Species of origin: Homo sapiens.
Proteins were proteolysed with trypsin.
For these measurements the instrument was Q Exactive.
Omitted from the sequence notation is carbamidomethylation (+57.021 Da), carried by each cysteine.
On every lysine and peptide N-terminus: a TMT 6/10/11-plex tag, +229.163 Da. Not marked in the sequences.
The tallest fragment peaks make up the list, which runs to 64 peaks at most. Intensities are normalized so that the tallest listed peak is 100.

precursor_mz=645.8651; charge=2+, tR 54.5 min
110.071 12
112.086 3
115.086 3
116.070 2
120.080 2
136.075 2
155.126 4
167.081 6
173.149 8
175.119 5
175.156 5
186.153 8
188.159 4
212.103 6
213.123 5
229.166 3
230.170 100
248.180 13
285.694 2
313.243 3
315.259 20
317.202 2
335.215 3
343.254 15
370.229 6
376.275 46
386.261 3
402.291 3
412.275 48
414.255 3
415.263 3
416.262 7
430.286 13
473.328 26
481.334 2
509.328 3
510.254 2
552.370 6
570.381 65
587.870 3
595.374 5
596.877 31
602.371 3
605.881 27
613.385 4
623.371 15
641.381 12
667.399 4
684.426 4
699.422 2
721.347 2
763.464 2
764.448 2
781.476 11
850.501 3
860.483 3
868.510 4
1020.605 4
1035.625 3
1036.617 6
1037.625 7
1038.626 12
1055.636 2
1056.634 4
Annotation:
230.170 intact tag
570.381 y_3
412.275 b_2-H3PO4
376.275 y_1
596.877 precursor-H3PO4²⁺
473.328 y_2
315.259 a_1
343.254 b_1
623.371 b_4-H3PO4
781.476 y_5
552.370 y_3-H2O
212.103 internal PN
684.426 y_4
667.399 y_4-NH3
850.501 y_6-H3PO4
509.328 b_3-H3PO4
764.448 y_5-NH3
721.347 b_4
510.254 b_2
Peptide: LS[+79.9663]PNPPK, 0.99
Modified residues: phosphorylation on S2 | Formula: C50[13C]8H98N11[15N]2O17P | Error: +0.5 ppm | Intensity explained: 63% | Bonds covered: 6 of 6 | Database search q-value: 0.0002 | From protein: SWI/SNF-related matrix-associated actin-dependent regulator of chromatin subfamily A member 2 (SMARCA2, P51531) | Location: 1376-1382 | Protein's organism: Homo sapiens | Measured neutral mass: 1289.716 Da | Order not shown by the fragments: none